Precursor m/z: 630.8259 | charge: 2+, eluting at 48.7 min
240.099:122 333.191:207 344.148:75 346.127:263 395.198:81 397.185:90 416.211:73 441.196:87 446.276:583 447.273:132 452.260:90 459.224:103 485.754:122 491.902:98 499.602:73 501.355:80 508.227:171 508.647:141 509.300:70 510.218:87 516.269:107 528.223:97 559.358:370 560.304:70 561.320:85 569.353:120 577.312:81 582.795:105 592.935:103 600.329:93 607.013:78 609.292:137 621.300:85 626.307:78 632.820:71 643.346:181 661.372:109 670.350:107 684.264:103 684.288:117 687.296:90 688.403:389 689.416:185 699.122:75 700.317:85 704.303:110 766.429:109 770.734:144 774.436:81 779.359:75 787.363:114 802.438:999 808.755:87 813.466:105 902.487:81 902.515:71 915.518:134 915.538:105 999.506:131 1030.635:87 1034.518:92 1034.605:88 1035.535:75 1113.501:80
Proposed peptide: EDTLNEILASR (confidence 0.99)
Modifications: none | Chemical formula: C52H89N15O21 | Theoretical neutral mass: 1259.6357 Da | Precursor error: +1.2 ppm | Explained intensity: 38% | Bond coverage: 7 of 10 | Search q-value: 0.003 | Cleavage: one end was not made by the enzyme
Ions assigned: 333.19 [y3]; 446.28 [y4]; 559.36 [y5]; 688.40 [y6]; 802.44 [y7]; 915.54 [y8]; 346.13 [b3]; 999.51 [b9]; 441.20 [b4-H2O]; 684.29 [b6-H2O]

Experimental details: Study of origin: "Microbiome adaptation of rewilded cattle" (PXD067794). Sample: Bos taurus. Sample conditions: material: feces; setting: rewilded free-ranging herd, forest and coastal foraging; extract: microbial cell protein, in-gel tryptic digest. Protease for the digest: trypsin. The peptides were measured on timsTOF Pro.